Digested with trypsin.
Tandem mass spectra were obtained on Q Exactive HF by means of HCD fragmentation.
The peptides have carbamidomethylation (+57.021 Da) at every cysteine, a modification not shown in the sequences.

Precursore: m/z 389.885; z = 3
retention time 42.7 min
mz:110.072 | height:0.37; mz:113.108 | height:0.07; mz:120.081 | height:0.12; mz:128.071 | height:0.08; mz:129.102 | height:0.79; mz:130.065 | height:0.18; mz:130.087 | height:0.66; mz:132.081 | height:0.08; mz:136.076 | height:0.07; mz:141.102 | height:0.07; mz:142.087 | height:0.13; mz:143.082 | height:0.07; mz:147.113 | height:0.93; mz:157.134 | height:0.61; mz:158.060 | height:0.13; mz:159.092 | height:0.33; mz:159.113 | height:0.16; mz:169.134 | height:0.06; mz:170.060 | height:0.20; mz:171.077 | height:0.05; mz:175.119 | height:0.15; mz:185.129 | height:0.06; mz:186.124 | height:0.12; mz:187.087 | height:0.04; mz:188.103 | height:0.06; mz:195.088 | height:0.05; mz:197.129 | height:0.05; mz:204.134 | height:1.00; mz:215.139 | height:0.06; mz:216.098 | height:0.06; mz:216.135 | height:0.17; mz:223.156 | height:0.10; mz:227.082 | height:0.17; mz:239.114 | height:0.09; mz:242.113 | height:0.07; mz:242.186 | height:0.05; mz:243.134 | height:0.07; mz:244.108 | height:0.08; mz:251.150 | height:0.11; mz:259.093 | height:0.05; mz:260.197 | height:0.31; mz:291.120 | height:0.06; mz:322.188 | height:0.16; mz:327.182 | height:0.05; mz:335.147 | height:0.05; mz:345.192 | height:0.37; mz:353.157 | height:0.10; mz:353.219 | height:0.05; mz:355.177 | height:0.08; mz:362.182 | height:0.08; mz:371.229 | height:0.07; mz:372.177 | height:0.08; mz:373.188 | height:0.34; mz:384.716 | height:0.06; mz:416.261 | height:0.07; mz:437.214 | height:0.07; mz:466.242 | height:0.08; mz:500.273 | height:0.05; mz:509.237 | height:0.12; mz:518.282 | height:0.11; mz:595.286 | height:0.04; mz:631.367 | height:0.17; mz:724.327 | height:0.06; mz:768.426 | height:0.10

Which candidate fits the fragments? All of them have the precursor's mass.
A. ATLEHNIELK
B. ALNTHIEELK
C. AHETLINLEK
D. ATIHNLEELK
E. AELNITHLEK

B
Matched b and y fragment ions: 2 for A, 7 for B, 1 for C, 4 for D and 1 for E.

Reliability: near certain
Identified fragments:
147.113  y1
260.197  y2
518.282  y4
631.367  y5
768.426  y6
384.716  y6^2
185.129  b2
129.102  y1-H2O
130.087  y1-NH3
242.186  y2-H2O
371.229  y3-H2O
500.273  y4-H2O
157.134  a2
335.147  int. NTH-H2O
353.157  int. NTH
372.177  int. IEE
466.242  int. LNTH
509.237  int. HIEE
110.072  H immonium